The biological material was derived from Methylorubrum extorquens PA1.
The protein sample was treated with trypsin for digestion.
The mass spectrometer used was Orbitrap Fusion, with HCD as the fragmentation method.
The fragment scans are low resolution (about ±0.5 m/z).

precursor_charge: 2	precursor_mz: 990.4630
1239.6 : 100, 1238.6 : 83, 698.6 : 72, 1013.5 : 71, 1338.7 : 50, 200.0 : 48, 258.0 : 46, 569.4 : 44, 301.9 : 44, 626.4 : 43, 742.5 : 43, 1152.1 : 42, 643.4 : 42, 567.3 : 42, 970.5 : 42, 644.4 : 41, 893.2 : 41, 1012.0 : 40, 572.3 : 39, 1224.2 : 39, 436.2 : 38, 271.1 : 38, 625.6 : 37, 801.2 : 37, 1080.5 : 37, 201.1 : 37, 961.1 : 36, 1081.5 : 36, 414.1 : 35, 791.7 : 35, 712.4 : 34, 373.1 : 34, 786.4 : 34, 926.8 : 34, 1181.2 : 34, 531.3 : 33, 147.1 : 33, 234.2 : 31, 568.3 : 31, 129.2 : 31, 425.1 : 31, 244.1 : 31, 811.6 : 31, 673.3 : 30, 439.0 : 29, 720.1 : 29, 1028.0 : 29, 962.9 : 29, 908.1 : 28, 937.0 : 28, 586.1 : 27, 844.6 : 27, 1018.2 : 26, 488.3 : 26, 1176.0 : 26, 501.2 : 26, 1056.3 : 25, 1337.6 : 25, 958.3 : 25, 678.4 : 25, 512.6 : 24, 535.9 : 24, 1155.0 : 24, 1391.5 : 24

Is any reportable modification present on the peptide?
Negative.

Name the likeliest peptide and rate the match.
1) DGEAQAAVSAGNTGALMAMSK (confidence 99%)

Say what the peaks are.
147.1 = y1, 234.2 = y2, 436.2 = y4, 567.3 = y5, 512.6 = y10²⁺, 1080.5 = y11, 1238.6 = y13, 1337.6 = y14, 373.1 = b4, 501.2 = b5, 572.3 = b6, 643.4 = b7, 742.5 = b8

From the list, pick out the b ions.
b4, b5, b6, b7 and b8.

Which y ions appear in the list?
y1, y2, y4, y5, y10, y11, y13 and y14.

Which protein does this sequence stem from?
Phosphate acyltransferase (plsX, A0AAX3WL12), residues 97 to 117.